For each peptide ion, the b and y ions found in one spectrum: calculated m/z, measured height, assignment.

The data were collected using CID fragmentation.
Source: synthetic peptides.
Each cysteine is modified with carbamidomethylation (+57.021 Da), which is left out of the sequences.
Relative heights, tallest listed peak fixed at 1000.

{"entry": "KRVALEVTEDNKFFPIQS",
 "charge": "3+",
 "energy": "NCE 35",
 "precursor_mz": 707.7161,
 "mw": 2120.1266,
 "mass_to_charge": [228.158, 234.108, 284.700, 285.203, 347.193, 349.221, 444.245, 449.279, 455.309, 513.801, 548.277, 568.393, 571.314, 591.314, 612.798, 628.336, 663.322, 692.383, 697.436, 738.382, 765.917, 777.378, 796.504, 839.452, 866.477, 869.438, 887.978, 944.520, 980.520, 1008.549, 1026.594, 1095.547, 1141.621, 1224.589, 1325.637, 1383.759, 1424.706],
 "int": [4, 35, 2, 2, 7, 1, 205, 20, 6, 37, 8, 5, 41, 48, 14, 30, 68, 36, 59, 12, 31, 3, 31, 1000, 18, 9, 65, 544, 16, 10, 7, 13, 9, 4, 2, 1, 1],
 "assignment": ["b4++", "y2", "b5++", "b2", "y3", "b6++", "y4", "b8++", "b4", "b9++", "y9++", "b5", "b10++", "y5", "y10++", "b11++", "y11++", "b12++", "b6", "y6", "b13++", "y13++", "b7", "b14++", "y7", "y15++", "b15++", "b16++", "y8", "b17++", "b9", "y9", "b10", "y10", "y11", "b12", "y12"]}

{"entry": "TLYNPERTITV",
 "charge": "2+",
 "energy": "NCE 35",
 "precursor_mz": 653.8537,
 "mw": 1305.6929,
 "mass_to_charge": [215.139, 219.134, 295.187, 332.218, 378.202, 408.235, 433.266, 437.725, 465.256, 488.248, 492.245, 544.790, 546.788, 589.298, 589.367, 595.314, 718.341, 718.409, 815.462, 874.442, 929.505, 975.489, 1088.573, 1092.568, 1189.621, 1205.652],
 "int": [98, 337, 1, 16, 83, 49, 17, 20, 14, 120, 203, 304, 350, 61, 61, 1000, 38, 38, 703, 142, 264, 114, 995, 194, 17, 1],
 "assignment": ["b2", "y2", "y5++", "y3", "b3", "y7++", "y4", "b7++", "y8++", "b8++", "b4", "b9++", "y9++", "b5", "y5", "b10++", "b6", "y6", "y7", "b7", "y8", "b8", "b9", "y9", "b10", "y10"]}

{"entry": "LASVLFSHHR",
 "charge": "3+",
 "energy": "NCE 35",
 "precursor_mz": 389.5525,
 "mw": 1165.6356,
 "mass_to_charge": [156.593, 175.119, 185.128, 225.122, 268.638, 272.160, 312.178, 342.172, 371.229, 398.714, 448.248, 449.237, 484.313, 491.764, 496.769, 527.283, 536.269, 631.381, 683.337, 796.421, 855.472],
 "int": [3, 46, 158, 8, 7, 104, 15, 40, 54, 70, 59, 12, 31, 1000, 14, 229, 23, 6, 8, 4, 1],
 "assignment": ["y2++", "y1", "b2", "y3++", "y4++", "b3", "y2", "y5++", "b4", "y6++", "y7++", "y3", "b5", "y8++", "b9++", "y9++", "y4", "b6", "y5", "y6", "b8"]}

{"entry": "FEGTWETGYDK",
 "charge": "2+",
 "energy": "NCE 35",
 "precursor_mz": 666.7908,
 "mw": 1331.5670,
 "mass_to_charge": [262.140, 277.118, 334.140, 425.203, 435.187, 449.701, 482.225, 500.225, 528.735, 583.272, 593.257, 621.267, 712.315, 750.309, 851.357, 898.394, 908.378, 999.442, 1056.463, 1071.442, 1185.506, 1186.469],
 "int": [63, 293, 55, 40, 82, 21, 125, 5, 25, 227, 61, 49, 250, 36, 25, 440, 11, 82, 1000, 106, 47, 129],
 "assignment": ["y2", "b2", "b3", "y3", "b4", "y7++", "y4", "y8++", "y9++", "y5", "y10++", "b5", "y6", "b6", "b7", "y7", "b8", "y8", "y9", "b9", "y10", "b10"]}

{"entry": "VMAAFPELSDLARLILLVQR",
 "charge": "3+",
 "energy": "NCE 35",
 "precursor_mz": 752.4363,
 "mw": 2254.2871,
 "mass_to_charge": [231.116, 258.169, 302.153, 303.178, 371.253, 373.190, 402.246, 505.845, 515.330, 520.259, 541.364, 597.906, 617.312, 628.414, 655.419, 698.935, 701.363, 741.498, 746.354, 755.477, 757.905, 819.999, 854.582, 868.525, 870.990, 927.531, 942.059, 946.470, 977.066, 1010.683, 1013.096, 1041.095, 1061.497, 1078.617, 1081.720, 1174.581, 1194.804, 1245.618, 1401.719, 1509.948, 1514.804],
 "int": [23, 2, 27, 9, 2, 32, 25, 11, 32, 100, 7, 17, 29, 88, 16, 38, 16, 12, 3, 5, 10, 18, 13, 1000, 31, 33, 393, 11, 9, 2, 868, 10, 4, 36, 5, 4, 2, 3, 2, 1, 1],
 "assignment": ["b2", "y4++", "b3", "y2", "y6++", "b4", "y3", "y8++", "y4", "b5", "y9++", "y10++", "b6", "y5", "y11++", "y12++", "b13++", "y6", "b7", "y13++", "b14++", "y14++", "y7", "y15++", "b16++", "b17++", "y16++", "b9", "b18++", "y8", "y18++", "b19++", "b10", "y19++", "y9", "b11", "y10", "b12", "b13", "y13", "b14"]}

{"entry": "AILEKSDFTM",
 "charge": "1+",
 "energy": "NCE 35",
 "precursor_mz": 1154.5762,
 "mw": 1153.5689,
 "mass_to_charge": [398.174, 427.255, 513.201, 555.350, 600.233, 642.382, 728.328, 757.409, 857.371, 904.477, 970.455, 1005.525, 1083.539],
 "int": [5, 159, 6, 133, 13, 226, 350, 513, 234, 1000, 296, 932, 18],
 "assignment": ["y3", "b4", "y4", "b5", "y5", "b6", "y6", "b7", "y7", "b8", "y8", "b9", "y9"]}

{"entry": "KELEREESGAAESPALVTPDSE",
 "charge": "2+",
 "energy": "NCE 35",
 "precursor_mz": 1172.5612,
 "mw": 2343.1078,
 "mass_to_charge": [350.119, 371.229, 447.172, 500.271, 548.220, 647.288, 656.373, 665.318, 708.834, 757.360, 760.372, 785.415, 792.879, 831.409, 849.421, 898.955, 914.458, 922.929, 928.462, 949.479, 987.450, 998.005, 1001.490, 1015.494, 1055.519, 1058.511, 1099.035, 1108.514, 1129.548, 1144.537, 1200.585, 1215.574, 1286.611, 1329.628, 1343.633, 1416.660, 1430.665, 1513.713, 1559.707, 1584.750, 1688.750, 1697.834, 1796.902, 1844.851, 1897.950, 1973.893],
 "int": [6, 17, 390, 26, 625, 56, 47, 8, 24, 119, 72, 87, 46, 30, 246, 685, 283, 17, 496, 824, 1, 90, 93, 316, 669, 103, 385, 111, 366, 100, 258, 86, 16, 782, 37, 461, 92, 43, 30, 272, 14, 355, 1000, 49, 323, 9],
 "assignment": ["y3", "b3", "y4", "b4", "y5", "y6", "b5", "b12++", "b13++", "b14++", "y7", "b6", "b15++", "y8", "b16++", "b17++", "b7", "y18++", "y9", "b18++", "y19++", "b19++", "b8", "y10", "b20++", "b9", "b21++", "y21++", "b10", "y11", "b11", "y12", "y13", "b12", "y14", "b13", "y15", "b14", "y16", "b15", "y17", "b16", "b17", "y18", "b18", "y19"]}

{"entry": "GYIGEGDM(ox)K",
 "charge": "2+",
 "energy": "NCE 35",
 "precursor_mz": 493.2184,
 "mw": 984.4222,
 "mass_to_charge": [147.113, 221.092, 294.148, 298.123, 326.634, 334.176, 383.176, 391.198, 409.175, 464.708, 466.197, 520.240, 577.262, 595.239, 652.261, 692.289, 765.345, 839.324],
 "int": [5, 234, 52, 1, 1, 211, 441, 46, 20, 11, 174, 66, 17, 108, 1000, 29, 363, 18],
 "assignment": ["y1", "b2", "y2", "y5++", "y6++", "b3", "y7++", "b4", "y3", "y8++", "y4", "b5", "b6", "y5", "y6", "b7", "y7", "b8"]}

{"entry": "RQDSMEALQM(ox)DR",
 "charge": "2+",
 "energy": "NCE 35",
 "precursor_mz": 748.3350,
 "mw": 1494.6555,
 "mass_to_charge": [285.167, 290.146, 374.158, 375.184, 400.194, 437.181, 466.219, 487.226, 505.226, 530.248, 565.240, 606.255, 618.266, 661.279, 670.284, 678.324, 818.346, 878.404, 931.430, 1009.444, 1059.489, 1096.476, 1206.524, 1211.503, 1321.551, 1339.562],
 "int": [136, 39, 8, 6, 1000, 16, 41, 91, 17, 104, 48, 23, 138, 33, 15, 52, 171, 59, 221, 23, 227, 869, 48, 78, 541, 97],
 "assignment": ["b2", "y2", "b6++", "y6++", "b3", "y3", "b8++", "b4", "y8++", "b9++", "y4", "y10++", "b5", "b11++", "y11++", "y5", "b7", "y7", "b8", "y8", "b9", "y9", "b10", "y10", "b11", "y11"]}

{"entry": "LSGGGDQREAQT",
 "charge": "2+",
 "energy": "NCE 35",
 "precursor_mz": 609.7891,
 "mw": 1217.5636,
 "mass_to_charge": [201.123, 248.124, 258.145, 315.166, 319.161, 372.188, 386.191, 424.199, 448.204, 450.712, 452.710, 481.220, 486.231, 487.215, 509.731, 550.260, 553.247, 604.305, 615.273, 732.363, 771.374, 847.390, 900.417, 904.412, 961.433, 971.454, 1018.455, 1099.513, 1105.487],
 "int": [31, 70, 5, 20, 13, 44, 15, 20, 29, 146, 23, 16, 56, 190, 275, 1000, 207, 126, 11, 294, 97, 107, 107, 73, 44, 236, 126, 10, 23],
 "assignment": ["b2", "y2", "b3", "b4", "y3", "b5", "b8++", "y7++", "y4", "b9++", "y8++", "y9++", "b10++", "b6", "y10++", "b11++", "y11++", "y5", "b7", "y6", "b8", "y7", "b9", "y8", "y9", "b10", "y10", "b11", "y11"]}